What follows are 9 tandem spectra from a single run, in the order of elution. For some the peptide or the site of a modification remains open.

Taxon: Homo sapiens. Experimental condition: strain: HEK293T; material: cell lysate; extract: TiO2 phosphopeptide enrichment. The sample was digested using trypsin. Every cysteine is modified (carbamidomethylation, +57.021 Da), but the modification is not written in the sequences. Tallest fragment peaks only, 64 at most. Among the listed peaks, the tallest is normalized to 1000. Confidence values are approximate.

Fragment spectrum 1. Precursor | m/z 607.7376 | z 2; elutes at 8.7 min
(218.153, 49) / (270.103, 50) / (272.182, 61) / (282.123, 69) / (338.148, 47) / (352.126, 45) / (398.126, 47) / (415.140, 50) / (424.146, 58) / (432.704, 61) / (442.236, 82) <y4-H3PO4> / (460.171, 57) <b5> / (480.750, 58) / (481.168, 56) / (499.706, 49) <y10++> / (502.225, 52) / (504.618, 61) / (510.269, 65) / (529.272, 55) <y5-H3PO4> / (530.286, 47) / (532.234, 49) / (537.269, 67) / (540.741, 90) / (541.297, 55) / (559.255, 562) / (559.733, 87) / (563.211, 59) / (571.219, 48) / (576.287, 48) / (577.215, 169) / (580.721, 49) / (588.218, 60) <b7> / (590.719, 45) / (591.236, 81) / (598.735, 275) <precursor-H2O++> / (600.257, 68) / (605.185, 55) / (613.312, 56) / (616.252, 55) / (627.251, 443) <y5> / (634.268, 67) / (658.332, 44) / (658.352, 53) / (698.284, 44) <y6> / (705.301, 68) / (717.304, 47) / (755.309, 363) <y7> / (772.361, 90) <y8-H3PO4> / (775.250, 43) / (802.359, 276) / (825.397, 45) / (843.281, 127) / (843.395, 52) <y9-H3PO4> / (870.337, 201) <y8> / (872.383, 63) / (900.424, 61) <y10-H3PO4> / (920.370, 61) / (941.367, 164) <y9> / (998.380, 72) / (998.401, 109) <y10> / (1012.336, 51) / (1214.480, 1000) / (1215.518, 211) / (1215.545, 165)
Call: ESGADGASTS(+79.97)PR (prob. 85%); ESGADGAST(+79.97)SPR (prob. 10%)
Explained intensity: 30%
Protein: Transcriptional adapter 3 (TADA3, O75528)
Measured neutral mass: 1213.461 Da

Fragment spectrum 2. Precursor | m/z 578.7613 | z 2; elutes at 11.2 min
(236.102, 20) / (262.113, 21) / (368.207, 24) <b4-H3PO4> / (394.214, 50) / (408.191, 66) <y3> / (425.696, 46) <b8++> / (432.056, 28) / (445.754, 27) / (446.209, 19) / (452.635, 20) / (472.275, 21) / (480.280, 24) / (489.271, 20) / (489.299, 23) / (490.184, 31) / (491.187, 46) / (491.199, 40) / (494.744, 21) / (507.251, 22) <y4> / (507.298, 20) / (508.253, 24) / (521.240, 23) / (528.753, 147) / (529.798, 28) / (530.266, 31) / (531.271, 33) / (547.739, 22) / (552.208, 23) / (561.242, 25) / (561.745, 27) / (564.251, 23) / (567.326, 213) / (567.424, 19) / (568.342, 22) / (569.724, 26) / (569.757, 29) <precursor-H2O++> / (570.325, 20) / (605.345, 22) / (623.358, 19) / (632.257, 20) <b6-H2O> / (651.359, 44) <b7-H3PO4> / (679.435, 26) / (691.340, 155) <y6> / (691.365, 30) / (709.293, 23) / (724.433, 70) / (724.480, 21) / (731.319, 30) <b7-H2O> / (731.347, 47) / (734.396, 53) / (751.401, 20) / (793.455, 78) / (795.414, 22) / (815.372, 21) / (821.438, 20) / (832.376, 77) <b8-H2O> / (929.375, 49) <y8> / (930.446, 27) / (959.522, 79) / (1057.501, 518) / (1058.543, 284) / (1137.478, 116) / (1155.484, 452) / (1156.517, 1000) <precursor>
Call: ARAS(+79.97)PSVTCK (prob. 90%)
Explained intensity: 34%
Protein: Zinc finger protein 609 (ZNF609, O15014)
Measured neutral mass: 1155.508 Da

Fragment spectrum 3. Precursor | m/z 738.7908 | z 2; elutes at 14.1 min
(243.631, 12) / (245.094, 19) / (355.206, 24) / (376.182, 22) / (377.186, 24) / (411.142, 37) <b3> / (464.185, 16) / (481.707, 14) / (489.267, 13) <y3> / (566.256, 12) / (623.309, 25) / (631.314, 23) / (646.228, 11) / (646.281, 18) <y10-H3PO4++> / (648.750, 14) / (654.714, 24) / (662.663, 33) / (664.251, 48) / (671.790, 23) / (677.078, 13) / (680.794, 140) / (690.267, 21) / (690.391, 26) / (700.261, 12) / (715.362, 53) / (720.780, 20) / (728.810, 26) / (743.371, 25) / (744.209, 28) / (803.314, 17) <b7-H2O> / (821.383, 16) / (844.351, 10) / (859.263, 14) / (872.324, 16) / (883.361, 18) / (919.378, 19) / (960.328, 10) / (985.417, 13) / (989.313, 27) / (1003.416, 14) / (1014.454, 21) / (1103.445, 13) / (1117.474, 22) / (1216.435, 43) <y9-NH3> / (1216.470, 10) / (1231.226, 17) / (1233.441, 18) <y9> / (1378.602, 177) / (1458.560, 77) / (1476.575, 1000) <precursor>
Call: SRS(+79.97)TTAHS(+79.97)WQR (prob. 30%); SRS(+79.97)TT(+79.97)AHSWQR (prob. 20%); SRS(+79.97)T(+79.97)TAHSWQR (prob. 10%); SRST(+79.97)TAHS(+79.97)WQR (prob. 10%)
Measured neutral mass: 1475.567 Da

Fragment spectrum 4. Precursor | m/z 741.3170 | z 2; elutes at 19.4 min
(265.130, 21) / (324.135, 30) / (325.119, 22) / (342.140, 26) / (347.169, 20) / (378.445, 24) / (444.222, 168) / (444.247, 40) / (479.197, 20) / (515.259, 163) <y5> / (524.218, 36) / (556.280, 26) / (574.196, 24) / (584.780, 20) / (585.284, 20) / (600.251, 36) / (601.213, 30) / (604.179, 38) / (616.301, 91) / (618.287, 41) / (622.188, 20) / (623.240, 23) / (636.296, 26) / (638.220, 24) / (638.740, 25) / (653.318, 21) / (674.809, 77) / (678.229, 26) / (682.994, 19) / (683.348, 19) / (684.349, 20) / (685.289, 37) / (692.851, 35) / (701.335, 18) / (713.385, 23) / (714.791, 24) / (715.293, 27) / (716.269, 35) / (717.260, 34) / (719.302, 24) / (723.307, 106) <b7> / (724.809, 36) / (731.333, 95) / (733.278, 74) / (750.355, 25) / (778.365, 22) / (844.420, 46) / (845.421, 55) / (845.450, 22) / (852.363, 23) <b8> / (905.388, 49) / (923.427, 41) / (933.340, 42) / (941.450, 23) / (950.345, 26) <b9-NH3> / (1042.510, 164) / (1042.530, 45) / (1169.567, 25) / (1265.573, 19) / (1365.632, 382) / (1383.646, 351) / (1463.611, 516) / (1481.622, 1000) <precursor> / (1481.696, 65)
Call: AKS(+79.97)VGEAEDGPEGR (prob. 60%)
Measured neutral mass: 1480.619 Da

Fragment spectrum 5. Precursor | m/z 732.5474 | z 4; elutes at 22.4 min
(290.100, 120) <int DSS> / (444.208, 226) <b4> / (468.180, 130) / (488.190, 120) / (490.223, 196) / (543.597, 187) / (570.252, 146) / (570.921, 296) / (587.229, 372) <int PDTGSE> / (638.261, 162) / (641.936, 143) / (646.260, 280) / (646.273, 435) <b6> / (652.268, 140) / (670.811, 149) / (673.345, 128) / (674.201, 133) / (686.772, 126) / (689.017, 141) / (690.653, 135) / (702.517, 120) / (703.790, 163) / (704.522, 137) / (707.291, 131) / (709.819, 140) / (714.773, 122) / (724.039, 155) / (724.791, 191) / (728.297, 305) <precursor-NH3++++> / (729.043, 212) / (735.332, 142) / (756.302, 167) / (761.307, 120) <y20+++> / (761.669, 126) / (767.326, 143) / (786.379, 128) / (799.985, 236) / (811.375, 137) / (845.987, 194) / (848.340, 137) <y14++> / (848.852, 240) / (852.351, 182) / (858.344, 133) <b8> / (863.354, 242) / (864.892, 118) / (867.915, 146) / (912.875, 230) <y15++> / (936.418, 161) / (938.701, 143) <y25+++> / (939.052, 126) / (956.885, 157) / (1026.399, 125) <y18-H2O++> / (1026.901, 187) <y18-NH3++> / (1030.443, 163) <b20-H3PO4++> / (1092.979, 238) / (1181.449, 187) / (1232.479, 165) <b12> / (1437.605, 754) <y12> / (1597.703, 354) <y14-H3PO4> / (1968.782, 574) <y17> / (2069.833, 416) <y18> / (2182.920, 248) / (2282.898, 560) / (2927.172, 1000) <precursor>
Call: LQDSSDPDTGSEEEGSSRLS(+79.97)PPHS(+79.97)PR (prob. 50%); LQDSSDPDTGSEEEGS(+79.97)SRLSPPHS(+79.97)PR (prob. 10%); LQDSSDPDTGSEEEGSS(+79.97)RLSPPHS(+79.97)PR (prob. 10%); LQDSSDPDTGSEEEGSS(+79.97)RLS(+79.97)PPHSPR (prob. 5%)
Measured neutral mass: 2926.160 Da

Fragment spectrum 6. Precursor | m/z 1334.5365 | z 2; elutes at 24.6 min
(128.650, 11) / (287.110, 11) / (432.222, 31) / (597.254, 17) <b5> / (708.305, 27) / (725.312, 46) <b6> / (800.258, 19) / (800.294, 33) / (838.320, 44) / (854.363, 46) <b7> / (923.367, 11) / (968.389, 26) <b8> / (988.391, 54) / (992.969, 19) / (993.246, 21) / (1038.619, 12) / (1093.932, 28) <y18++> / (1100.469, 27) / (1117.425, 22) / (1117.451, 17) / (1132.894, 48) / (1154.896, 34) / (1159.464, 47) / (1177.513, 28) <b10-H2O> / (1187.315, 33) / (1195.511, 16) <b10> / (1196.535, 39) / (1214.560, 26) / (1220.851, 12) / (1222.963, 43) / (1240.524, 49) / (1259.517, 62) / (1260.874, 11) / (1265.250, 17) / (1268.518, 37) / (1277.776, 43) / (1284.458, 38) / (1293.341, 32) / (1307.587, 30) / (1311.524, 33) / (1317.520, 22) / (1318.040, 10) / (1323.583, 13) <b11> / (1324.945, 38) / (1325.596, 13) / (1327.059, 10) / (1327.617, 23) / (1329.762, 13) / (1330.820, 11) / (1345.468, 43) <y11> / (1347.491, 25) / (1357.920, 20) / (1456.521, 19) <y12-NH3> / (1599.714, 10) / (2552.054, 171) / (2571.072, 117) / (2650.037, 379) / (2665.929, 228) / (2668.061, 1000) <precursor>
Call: (-17.03)-QLQEDQENNLQDNQTSNSS(+79.97)PCR (prob. 60%); (-17.03)-QLQEDQENNLQDNQTSNS(+79.97)SPCR (prob. 15%); (-17.03)-QLQEDQENNLQDNQTS(+79.97)NSSPCR (prob. 10%); (-17.03)-QLQEDQENNLQDNQT(+79.97)SNSSPCR (prob. 5%)
Protein: PHD finger protein 3 (PHF3, Q92576)
Measured neutral mass: 2667.058 Da

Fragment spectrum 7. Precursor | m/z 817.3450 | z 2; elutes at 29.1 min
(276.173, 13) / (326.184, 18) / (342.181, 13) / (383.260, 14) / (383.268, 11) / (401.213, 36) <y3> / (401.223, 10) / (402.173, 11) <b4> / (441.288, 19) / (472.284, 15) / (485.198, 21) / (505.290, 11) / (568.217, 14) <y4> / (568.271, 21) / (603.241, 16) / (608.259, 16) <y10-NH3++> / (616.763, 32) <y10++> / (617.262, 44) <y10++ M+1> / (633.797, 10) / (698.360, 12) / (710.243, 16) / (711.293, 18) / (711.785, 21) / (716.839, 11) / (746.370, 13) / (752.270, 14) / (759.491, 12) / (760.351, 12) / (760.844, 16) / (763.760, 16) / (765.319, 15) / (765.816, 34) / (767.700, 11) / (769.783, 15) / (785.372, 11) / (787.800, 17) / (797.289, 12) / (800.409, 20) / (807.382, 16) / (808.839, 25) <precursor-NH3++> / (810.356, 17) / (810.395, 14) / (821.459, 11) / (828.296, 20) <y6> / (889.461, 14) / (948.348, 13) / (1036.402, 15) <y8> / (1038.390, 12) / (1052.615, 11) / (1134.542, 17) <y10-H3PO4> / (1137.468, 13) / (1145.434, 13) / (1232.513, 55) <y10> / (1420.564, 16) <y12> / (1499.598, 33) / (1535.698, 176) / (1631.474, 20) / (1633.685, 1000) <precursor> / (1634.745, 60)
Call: NVGMPVAHMES(+79.97)PER (prob. 90%)
Explained intensity: 59%
Protein: Ankyrin repeat domain-containing protein 26 (ANKRD26, Q9UPS8)
Measured neutral mass: 1632.675 Da

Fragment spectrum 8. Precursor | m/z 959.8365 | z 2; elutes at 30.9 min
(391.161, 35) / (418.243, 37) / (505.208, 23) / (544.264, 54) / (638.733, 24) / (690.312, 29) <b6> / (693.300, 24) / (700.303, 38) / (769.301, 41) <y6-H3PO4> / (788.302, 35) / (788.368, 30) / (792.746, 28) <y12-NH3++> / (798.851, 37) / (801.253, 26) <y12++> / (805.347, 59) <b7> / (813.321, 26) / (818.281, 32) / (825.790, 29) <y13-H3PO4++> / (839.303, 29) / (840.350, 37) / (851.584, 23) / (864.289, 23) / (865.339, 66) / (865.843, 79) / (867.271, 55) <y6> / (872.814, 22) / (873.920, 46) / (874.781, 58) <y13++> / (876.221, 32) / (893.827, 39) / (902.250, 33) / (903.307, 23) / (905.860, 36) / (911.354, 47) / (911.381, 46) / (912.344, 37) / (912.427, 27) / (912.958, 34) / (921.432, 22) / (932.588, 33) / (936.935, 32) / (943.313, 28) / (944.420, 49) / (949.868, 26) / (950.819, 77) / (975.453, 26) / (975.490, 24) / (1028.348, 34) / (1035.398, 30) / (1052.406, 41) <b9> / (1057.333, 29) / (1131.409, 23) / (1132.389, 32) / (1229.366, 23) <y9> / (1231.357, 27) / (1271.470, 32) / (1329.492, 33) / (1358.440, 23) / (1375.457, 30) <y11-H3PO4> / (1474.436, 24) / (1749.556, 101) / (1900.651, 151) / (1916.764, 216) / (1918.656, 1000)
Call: GLFQDEDSCSDCS(+79.97)YR (prob. 60%); GLFQDEDSCS(+79.97)DCSYR (prob. 30%)
Protein: SHC SH2 domain-binding protein 1 (SHCBP1, Q8NEM2)
Measured neutral mass: 1917.658 Da

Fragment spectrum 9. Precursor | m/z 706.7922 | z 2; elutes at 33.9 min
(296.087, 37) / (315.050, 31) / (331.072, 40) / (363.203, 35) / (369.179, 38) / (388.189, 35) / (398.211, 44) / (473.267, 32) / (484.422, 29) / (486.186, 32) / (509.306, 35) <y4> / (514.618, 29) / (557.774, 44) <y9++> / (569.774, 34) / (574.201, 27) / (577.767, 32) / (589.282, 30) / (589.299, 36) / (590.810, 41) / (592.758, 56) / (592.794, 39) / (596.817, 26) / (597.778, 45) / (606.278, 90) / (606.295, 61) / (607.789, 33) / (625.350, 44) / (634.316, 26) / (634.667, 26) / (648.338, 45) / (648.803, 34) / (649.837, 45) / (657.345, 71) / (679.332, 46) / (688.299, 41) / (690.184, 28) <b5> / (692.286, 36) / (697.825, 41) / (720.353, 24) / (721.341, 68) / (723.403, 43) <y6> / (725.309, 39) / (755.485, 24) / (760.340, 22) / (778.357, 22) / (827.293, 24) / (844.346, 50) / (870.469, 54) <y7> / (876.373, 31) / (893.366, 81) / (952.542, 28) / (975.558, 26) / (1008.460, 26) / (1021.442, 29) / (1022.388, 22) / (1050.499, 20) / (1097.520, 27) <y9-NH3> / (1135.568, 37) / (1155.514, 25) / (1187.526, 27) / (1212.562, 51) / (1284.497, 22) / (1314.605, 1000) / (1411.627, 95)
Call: MS(+79.97)DEFVDSFKK (prob. 90%)
Explained intensity: 7%
Protein: Bcl2-associated agonist of cell death (BAD, Q92934)
Measured neutral mass: 1411.570 Da